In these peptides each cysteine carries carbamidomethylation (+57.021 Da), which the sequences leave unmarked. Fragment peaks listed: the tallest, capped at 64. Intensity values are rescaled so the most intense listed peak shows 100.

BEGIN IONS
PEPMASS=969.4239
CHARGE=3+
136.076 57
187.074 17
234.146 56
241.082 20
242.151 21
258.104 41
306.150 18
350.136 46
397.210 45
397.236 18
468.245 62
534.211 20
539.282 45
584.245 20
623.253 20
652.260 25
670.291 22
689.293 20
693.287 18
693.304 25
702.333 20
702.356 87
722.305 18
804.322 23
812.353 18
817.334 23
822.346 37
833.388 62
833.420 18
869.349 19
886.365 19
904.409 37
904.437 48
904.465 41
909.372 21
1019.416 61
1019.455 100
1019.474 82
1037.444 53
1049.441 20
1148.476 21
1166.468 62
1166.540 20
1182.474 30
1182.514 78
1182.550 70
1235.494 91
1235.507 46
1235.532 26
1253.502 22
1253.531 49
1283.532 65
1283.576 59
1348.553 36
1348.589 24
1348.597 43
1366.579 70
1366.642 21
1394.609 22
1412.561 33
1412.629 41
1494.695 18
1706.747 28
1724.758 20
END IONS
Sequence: DAYSFHTSQESLQETYDAMYAAYSK [confident, 99%]
Mods: none; Elemental formula: C128H180N30O46S; Theoretical neutral mass: 2905.2389 Da; Matched intensity: 60%; Bond coverage: 21 of 24; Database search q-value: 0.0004; Protein match: Proline--tRNA ligase (proS, Q8X8W2); Position in protein: 159-183; Precursor neutral mass: 2905.250 Da; Residues the ladder does not order: D1-A2, H6-T7, S24-K25
Peak assignments:
ion	m/z
y2	234.146
y3	397.210
y4	468.245
y5	539.282
y6	702.356
y7	833.388
y8	904.437
y9	1019.455
y10	1182.514
y11	1283.576
y12	1412.629
y21++	1235.532
b2	187.074
b3	350.136
b5	584.245
b7	822.346
b8	909.372
b9	1037.444
b10	1166.468
b11	1253.502
b12	1366.579
b14++	812.353
b15	1724.758
y12-H2O	1394.609
b7-H2O	804.322
b9-H2O	1019.416
b10-H2O	1148.476
b11-H2O	1235.494
b12-H2O	1348.589
b15-H2O	1706.747
internal LQ	242.151
immonium Y	136.076

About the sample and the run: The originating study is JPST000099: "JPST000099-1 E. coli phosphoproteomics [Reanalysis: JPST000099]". The sample material stems from Escherichia coli. Sample details: extract: phosphopeptide enrichment. Protease: trypsin. The experiment used TripleTOF 5600 as its mass spectrometer.